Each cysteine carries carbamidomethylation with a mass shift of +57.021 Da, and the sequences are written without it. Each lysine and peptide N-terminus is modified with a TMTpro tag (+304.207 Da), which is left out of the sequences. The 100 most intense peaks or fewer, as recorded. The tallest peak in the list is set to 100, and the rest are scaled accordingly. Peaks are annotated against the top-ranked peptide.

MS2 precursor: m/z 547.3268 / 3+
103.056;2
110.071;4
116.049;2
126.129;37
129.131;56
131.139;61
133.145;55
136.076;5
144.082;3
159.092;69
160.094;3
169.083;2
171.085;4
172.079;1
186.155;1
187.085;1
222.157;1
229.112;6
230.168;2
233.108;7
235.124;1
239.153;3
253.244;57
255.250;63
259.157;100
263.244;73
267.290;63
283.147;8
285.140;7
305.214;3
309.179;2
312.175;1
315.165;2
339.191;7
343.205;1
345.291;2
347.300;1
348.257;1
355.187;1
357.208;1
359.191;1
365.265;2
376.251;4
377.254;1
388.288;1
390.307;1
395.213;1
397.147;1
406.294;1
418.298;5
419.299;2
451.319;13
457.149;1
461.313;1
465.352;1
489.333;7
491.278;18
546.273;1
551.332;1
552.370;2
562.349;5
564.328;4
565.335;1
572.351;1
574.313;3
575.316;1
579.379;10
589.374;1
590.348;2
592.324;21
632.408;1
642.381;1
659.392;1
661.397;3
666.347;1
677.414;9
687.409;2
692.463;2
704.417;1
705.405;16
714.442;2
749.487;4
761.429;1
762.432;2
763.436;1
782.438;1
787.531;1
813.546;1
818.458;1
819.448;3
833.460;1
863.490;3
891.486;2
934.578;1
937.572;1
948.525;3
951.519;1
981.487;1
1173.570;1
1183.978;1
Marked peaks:
reporter ion: 126.13
reporter ion: 129.13
reporter ion: 131.14
reporter ion: 133.15
imm. W: 159.09
imm. W iso1: 160.09
whole tag: 305.21
a1: 348.26
b1: 376.25
b1 iso1: 377.25
y1: 451.32
b2: 491.28
y2-NH3: 562.35
a3: 564.33
a3 iso1: 565.34
b3-H2O: 574.31
b3-H2O iso1: 575.32
y2: 579.38
b3: 592.32
a4: 677.41
b4-H2O: 687.41
y3: 692.46
b4: 705.41
y4: 749.49
a5: 863.49
b5: 891.49
Sequences that fit: {"ADTLWGIQK": "99%"}
Modifications: only the fixed ones; Theoretical neutral mass: 1638.9590 Da; Error: -0.3 ppm; Precursor neutral mass: 1638.959 Da; Residues the ladder does not order: none

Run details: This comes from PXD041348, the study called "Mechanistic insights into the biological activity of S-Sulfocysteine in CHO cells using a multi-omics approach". Taxonomy: Cricetulus griseus. Recorded for this sample: run type: fraction series; strain: CHO-K1 GS; material: cells; extract: tryptic peptides, high pH reversed-phase fraction; fraction: fraction 4. Digestion of the proteins employed trypsin. Instrument of acquisition: timsTOF Pro.